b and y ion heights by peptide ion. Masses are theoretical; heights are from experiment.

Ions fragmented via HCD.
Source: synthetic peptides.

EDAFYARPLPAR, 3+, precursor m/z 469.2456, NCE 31
172.108 | 2% [y3++];
175.119 | 24% [y1];
245.077 | 5% [b2];
316.114 | 1% [b3];
343.209 | 6% [y3];
355.227 | 3% [y6++];
390.746 | 26% [y7++];
456.293 | 1% [y4];
472.277 | 100% [y8++];
545.811 | 22% [y9++];
553.346 | 11% [y5];
581.330 | 22% [y10++];
638.844 | 10% [y11++]

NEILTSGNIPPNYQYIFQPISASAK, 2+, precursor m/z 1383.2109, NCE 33
147.113 | 12% [y1];
218.150 | 8% [y2];
244.093 | 62% [b2];
305.182 | 18% [y3];
357.177 | 98% [b3];
376.219 | 14% [y4];
463.251 | 32% [y5];
470.261 | 29% [b4];
571.309 | 11% [b5];
673.388 | 99% [y7];
801.446 | 14% [y8];
829.405 | 21% [b8];
912.470 | 42% [y16++];
942.489 | 34% [b9];
948.515 | 30% [y9];
1061.599 | 13% [y10];
1224.662 | 16% [y11];
1250.638 | 8% [b12];
1823.933 | 100% [y16]

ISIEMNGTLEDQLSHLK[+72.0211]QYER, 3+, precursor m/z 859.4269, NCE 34
175.119 | 65% [y1];
201.123 | 49% [b2];
314.207 | 6% [b3];
443.250 | 8% [b4];
467.225 | 8% [y3];
595.283 | 24% [y4];
744.876 | 38% [y11++];
795.400 | 100% [y5];
809.397 | 21% [y12++];
865.939 | 26% [y13++];
908.484 | 33% [y6];
944.974 | 14% [y15++];
1001.995 | 21% [y16++];
1045.542 | 27% [y7];
1067.515 | 22% [y17++];
1088.529 | 11% [b10];
1132.037 | 15% [y18++];
1132.575 | 59% [y8];
1245.659 | 10% [y9];
1373.717 | 11% [y10];
1488.744 | 23% [y11];
1617.787 | 11% [y12];
1730.871 | 8% [y13]